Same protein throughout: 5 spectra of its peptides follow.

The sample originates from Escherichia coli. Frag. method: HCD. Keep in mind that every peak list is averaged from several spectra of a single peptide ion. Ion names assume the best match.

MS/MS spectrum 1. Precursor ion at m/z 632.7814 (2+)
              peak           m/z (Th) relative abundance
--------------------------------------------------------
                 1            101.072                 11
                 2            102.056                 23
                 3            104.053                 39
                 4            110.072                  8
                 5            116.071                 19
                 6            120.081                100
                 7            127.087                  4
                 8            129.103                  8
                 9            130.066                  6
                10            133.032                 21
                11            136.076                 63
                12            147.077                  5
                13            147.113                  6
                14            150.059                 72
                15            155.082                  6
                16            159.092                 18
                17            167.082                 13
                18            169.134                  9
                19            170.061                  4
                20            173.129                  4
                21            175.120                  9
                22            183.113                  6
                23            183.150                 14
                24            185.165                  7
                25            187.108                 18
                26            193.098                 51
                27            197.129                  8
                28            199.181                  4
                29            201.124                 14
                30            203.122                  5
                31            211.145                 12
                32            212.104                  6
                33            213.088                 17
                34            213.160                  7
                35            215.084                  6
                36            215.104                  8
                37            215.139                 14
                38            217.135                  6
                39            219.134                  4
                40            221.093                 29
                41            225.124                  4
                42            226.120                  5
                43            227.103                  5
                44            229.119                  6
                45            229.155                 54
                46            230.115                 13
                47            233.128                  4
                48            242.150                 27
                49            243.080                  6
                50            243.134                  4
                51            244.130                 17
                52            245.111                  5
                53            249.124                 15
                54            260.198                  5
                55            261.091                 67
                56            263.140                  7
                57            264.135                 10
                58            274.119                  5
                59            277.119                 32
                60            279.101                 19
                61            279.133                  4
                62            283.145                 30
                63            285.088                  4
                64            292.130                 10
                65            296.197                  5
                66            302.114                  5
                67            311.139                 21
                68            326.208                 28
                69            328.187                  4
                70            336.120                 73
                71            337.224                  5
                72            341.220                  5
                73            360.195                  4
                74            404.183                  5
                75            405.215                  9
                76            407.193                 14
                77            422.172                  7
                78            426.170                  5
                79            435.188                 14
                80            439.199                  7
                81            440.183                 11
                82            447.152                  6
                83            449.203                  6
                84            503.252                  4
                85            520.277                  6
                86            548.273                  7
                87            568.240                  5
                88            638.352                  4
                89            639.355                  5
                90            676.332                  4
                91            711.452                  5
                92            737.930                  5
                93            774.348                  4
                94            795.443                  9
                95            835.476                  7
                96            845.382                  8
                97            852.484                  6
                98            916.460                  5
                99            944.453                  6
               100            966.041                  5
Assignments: 101.072 imm(Q), 102.056 imm(E), 104.053 imm(M), 120.081 imm(F), 136.076 imm(Y), 150.059 y1, 193.098 a2, 221.093 b2, 261.091 y2-H2O, 279.101 y2, 328.187 internal DVL, 336.120 b3, 341.220 internal VLQ, 405.215 internal LQY, 407.193 a4, 422.172 internal YFE-H2O, 426.170 y3, 435.188 b4, 439.199 internal QYF, 440.183 internal YFE, 520.277 a5, 548.273 b5, 568.240 internal QYFE, 676.332 b6
Rank 1: GYDVLQYFEM [high]

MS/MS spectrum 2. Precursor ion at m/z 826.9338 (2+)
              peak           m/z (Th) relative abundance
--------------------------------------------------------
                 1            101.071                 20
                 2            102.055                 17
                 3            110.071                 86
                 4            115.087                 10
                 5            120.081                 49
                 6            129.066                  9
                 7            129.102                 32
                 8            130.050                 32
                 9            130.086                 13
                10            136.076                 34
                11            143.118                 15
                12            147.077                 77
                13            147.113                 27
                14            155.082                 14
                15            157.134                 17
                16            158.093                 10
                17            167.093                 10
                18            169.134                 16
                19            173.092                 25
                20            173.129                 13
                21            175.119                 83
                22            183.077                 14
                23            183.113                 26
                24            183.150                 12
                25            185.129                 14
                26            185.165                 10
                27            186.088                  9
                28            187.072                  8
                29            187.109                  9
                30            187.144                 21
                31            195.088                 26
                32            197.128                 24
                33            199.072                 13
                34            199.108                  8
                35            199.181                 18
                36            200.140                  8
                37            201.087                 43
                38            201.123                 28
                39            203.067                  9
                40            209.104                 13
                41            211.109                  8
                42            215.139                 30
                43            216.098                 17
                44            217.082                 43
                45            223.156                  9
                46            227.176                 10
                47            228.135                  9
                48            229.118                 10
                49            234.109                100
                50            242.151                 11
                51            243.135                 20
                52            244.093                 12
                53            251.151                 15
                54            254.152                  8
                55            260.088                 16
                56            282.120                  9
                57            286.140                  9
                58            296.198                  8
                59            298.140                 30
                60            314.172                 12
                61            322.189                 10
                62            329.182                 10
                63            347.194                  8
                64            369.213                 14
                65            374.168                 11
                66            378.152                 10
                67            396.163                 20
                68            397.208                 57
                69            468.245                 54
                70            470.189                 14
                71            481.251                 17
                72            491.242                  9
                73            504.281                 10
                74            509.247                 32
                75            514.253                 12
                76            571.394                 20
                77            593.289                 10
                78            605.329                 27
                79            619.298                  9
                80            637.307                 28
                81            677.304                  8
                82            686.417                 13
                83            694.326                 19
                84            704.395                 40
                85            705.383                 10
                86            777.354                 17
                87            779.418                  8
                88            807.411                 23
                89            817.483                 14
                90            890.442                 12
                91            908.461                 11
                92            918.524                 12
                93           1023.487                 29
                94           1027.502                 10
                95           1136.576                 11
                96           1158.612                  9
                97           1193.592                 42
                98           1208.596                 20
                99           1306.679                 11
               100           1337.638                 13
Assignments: 101.071 imm(Q), 110.071 imm(H), 129.066 y1-H2O, 130.050 y1-NH3, 147.077 y1, 167.093 a2, 195.088 b2, 216.098 y2-H2O, 217.082 y2-NH3, 234.109 y2, 282.120 b3, 286.140 internal DLG, 329.182 y3-H2O, 347.194 y3, 378.152 b4-H2O, 396.163 b4, 481.251 a5, 491.242 b5-H2O, 509.247 b5, 619.298 b6-H2O, 637.307 b6, 677.304 b7-NH3, 694.326 b7, 779.418 a8, 807.411 b8, 890.442 b9-H2O, 908.461 b9, 1023.487 b10, 1136.576 b11, 1193.592 b12, 1306.679 b13
Rank 1: GHSNIQGLTDLGLLSQ [high]

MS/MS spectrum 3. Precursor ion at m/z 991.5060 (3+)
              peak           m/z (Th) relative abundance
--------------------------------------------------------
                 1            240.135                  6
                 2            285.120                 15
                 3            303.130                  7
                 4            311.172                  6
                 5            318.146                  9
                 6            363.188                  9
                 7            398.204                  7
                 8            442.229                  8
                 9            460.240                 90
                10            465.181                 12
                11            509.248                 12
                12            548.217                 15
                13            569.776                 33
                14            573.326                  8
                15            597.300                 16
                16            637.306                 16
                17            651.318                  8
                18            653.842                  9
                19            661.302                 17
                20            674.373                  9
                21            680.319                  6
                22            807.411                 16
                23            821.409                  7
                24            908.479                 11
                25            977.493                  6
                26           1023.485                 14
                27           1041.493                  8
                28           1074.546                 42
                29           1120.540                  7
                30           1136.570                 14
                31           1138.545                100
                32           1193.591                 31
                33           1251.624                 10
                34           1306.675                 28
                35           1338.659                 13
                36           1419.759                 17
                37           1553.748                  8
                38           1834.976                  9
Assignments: 285.120 internal SQS-H2O, 303.130 internal SQS, 318.146 internal PGY, 363.188 y3, 442.229 y4-H2O, 460.240 y4, 465.181 internal PGYM[Oxidation], 509.248 b5, 569.776 y10++, 573.326 y5, 597.300 b12++, 637.306 b6, 653.842 b13++, 674.373 y6, 807.411 b8, 821.409 y7, 977.493 y9-CH4SO, 1023.485 b10, 1041.493 y9, 1074.546 y20-H2O++, 1120.540 y10-H2O, 1136.570 b11, 1138.545 y10, 1193.591 b12, 1251.624 y11, 1306.675 b13, 1338.659 y12, 1419.759 b14, 1553.748 y14, 1834.976 b18
Rank 1: GHSNIQGLTDLGLLSQSLPGYM[Oxidation]TLPSEK [high]

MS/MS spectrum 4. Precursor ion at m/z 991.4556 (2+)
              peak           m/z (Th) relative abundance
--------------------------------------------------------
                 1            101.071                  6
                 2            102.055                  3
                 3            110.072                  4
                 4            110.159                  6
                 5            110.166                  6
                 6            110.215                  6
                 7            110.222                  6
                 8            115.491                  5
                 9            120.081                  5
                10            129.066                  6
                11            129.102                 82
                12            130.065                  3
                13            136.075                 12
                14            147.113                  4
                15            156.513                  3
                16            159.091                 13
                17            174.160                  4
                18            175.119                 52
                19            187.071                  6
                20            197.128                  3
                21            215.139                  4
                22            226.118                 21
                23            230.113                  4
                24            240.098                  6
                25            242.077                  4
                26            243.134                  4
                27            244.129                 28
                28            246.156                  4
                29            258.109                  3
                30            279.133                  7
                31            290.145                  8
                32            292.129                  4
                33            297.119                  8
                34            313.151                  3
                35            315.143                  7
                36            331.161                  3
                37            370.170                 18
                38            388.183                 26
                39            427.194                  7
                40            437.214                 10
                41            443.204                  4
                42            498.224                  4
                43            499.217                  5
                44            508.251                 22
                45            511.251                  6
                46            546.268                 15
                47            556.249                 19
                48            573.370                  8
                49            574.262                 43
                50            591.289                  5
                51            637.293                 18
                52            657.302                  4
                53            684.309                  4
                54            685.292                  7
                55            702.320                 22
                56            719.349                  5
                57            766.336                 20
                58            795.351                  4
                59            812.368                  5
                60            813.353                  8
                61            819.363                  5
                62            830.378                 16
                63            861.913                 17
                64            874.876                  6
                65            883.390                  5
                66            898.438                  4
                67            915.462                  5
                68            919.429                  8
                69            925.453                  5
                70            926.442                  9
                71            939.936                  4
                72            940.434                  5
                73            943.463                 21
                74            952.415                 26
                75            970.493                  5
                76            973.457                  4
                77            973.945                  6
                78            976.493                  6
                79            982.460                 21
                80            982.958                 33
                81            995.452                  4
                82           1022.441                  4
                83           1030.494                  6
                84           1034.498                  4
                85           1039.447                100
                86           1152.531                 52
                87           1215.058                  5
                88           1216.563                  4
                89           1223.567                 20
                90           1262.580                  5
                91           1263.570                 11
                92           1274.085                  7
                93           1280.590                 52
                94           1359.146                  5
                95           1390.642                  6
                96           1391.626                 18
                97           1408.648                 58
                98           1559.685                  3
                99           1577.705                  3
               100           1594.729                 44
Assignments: 101.071 imm(Q), 102.055 imm(E), 120.081 imm(F), 159.091 imm(W), 175.119 y1, 242.077 b3-H2O, 244.129 internal DK, 290.145 y2, 313.151 internal SDK-H2O, 315.143 internal WQ, 331.161 internal SDK, 370.170 b4-H2O, 388.183 b4, 437.214 y3, 443.204 internal WQQ, 508.251 y4, 546.268 a5, 556.249 b5-H2O, 574.262 b5, 637.293 y5, 684.309 b6-H2O, 685.292 b6-NH3, 702.320 b6, 766.336 y6, 812.368 b7-H2O, 813.353 b7-NH3, 830.378 b7, 861.913 y13++, 915.462 a8, 919.429 y14++, 925.453 b8-H2O, 926.442 b8-NH3, 943.463 b8, 952.415 y7, 1030.494 b9, 1039.447 y8, 1152.531 y9, 1216.563 b10, 1262.580 y10-H2O, 1263.570 y10-NH3, 1280.590 y10, 1390.642 y11-H2O, 1391.626 y11-NH3, 1408.648 y11, 1577.705 y12-NH3, 1594.729 y12
Rank 1: GSDKWQQISWEEAFDR [high]

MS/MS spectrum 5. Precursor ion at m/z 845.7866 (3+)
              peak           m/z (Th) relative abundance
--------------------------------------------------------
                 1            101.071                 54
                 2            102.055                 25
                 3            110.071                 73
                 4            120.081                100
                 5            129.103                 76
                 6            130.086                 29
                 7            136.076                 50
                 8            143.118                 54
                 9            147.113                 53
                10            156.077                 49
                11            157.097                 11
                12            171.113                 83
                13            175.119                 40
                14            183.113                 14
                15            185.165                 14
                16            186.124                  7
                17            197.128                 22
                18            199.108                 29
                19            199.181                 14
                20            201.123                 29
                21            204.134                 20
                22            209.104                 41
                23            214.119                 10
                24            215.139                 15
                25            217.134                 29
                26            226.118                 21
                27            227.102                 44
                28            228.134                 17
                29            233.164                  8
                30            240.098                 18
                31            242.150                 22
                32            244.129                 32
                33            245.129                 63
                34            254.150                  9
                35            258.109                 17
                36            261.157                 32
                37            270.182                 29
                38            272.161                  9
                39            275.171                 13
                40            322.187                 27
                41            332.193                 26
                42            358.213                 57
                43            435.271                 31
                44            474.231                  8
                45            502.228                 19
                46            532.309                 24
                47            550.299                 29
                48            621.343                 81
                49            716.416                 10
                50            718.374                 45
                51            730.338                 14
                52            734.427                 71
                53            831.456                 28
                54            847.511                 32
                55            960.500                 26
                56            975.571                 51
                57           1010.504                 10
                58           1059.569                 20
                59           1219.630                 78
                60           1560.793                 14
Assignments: 101.071 imm(Q), 102.055 imm(E), 110.071 imm(H), 120.081 imm(F), 129.103 y1-H2O, 130.086 y1-NH3, 143.118 internal IG-CO, 147.113 y1, 171.113 internal IG, 183.113 internal SL-H2O, 199.108 internal PE-CO, 201.123 internal SL, 209.104 b2, 226.118 internal QP, 227.102 internal PE, 240.098 internal EQ-H2O, 242.150 internal LQ, 244.129 y2-NH3, 254.150 internal SLA-H2O, 258.109 internal EQ, 261.157 y2, 272.161 internal SLA, 322.187 b3, 332.193 y3, 435.271 b4, 502.228 internal PEQF, 532.309 y5, 550.299 b5, 716.416 b7-H2O, 718.374 y7, 730.338 internal PEQFVE, 734.427 b7, 831.456 y8, 847.511 b8, 960.500 y9, 975.571 b9, 1059.569 y10, 1560.793 y14
Rank 1: HALLN[Deamidated]AILQPEQFVEIGESLANK [high]

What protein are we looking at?
Formate dehydrogenase-O major subunit (fdoG, P32176).

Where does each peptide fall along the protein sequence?
GSDKWQQISWEEAFDR (117-132), GHSNIQGLTDLGLLSQ (447-462), GHSNIQGLTDLGLLSQSLPGYMTLPSEK (447-474), GYDVLQYFEM (534-543), HALLNAILQPEQFVEIGESLANK (908-930).

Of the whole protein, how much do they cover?
Of 1016 residues, they cover 77 (8%).